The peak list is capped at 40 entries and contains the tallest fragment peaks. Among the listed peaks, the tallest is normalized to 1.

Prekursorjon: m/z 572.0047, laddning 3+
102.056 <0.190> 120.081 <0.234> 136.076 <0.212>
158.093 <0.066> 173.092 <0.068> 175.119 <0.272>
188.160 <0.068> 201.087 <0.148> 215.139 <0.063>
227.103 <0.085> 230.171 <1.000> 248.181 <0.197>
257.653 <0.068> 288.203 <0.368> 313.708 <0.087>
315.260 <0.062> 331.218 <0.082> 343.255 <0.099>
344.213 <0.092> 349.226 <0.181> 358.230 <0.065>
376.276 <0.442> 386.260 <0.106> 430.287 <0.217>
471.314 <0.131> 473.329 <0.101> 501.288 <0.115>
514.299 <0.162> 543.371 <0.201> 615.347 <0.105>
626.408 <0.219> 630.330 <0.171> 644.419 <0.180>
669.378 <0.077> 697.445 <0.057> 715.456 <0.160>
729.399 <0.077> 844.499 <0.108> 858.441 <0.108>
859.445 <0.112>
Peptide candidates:
* (+229.16)-TVLTAEAALTPELR - near certain, 99%
Precursor error: +2.8 ppm
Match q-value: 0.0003
Order not shown by the fragments: A7-L9, P11-E12
Assigned peaks: 175.12 (y1+) | 288.20 (y2+) | 514.30 (y4+) | 257.65 (y4++) | 615.35 (y5+) | 331.22 (b1+) | 430.29 (b2+) | 543.37 (b3+) | 644.42 (b4+) | 715.46 (b5+) | 844.50 (b6+) | 158.09 (y1-NH3+) | 626.41 (b4-H2O+) | 697.45 (b5-H2O+) | 102.06 (imm E) | 230.17 (tag ion)

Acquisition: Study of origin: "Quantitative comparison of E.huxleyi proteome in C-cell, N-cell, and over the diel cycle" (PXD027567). The sample originates from Emiliania huxleyi. The enzyme used for digestion was trypsin. How were the spectra acquired? On Q Exactive HF, using HCD.